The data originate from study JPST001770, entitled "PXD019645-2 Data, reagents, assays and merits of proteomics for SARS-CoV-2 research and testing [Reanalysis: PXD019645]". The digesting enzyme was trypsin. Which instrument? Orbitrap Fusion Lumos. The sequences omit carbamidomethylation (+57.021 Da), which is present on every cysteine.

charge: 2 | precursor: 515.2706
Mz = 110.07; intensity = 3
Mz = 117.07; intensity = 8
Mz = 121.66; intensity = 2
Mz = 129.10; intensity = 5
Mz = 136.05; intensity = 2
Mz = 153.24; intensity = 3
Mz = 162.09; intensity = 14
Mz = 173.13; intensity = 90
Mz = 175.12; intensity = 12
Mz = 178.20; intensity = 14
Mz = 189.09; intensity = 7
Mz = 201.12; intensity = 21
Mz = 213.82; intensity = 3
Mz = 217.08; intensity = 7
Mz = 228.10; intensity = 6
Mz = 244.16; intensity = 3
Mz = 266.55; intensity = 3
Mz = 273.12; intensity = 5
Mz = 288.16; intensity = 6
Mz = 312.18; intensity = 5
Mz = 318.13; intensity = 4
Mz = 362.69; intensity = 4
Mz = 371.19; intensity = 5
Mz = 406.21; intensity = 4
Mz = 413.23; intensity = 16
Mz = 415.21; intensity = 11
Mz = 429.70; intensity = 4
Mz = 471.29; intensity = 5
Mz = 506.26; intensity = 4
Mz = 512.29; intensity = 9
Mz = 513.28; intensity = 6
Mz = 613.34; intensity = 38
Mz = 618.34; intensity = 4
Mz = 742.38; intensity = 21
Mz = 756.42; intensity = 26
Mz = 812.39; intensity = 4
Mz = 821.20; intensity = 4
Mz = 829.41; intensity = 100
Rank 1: SLSETVTHR, almost certain
Mods: none
Chemical formula: C42H72N14O16
Monoisotopic mass: 1028.5251 Da
Mass error: +1.5 ppm
Share of listed intensity explained: 75%
Cleavages seen: 7 of 8
Neutral mass: 1028.527 Da
Order taken from the database: S1-L2
Assignments: 175.12 = y1; 312.18 = y2; 413.23 = y3; 512.29 = y4; 613.34 = y5; 742.38 = y6; 829.41 = y7; 415.21 = y7 2+; 201.12 = b2; 288.16 = b3; 362.69 = y6-H2O 2+; 812.39 = y7-NH3; 406.21 = y7-H2O 2+; 173.13 = a2; 506.26 = precursor-H2O 2+; 189.09 = int SE-CO; 217.08 = int SE; 318.13 = int SET; 110.07 = immonium H